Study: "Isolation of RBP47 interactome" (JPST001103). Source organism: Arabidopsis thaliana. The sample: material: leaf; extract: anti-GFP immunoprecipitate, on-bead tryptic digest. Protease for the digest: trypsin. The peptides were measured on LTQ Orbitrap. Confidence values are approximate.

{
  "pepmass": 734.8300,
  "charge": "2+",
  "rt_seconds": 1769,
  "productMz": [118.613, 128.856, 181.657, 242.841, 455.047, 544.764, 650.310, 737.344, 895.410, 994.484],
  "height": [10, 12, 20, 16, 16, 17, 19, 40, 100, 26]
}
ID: ASDNSVSASSSTAER
Confidence: 90%
Also possible: none close
Mods: none
Chemical formula: C55H93N19O28
Calculated mass: 1467.6437 Da
Precursor error: +1.2 ppm
Precursor neutral mass: 1467.645 Da
Labelled peaks:
y6+	650.310
y7+	737.344
y9+	895.410
y10+	994.484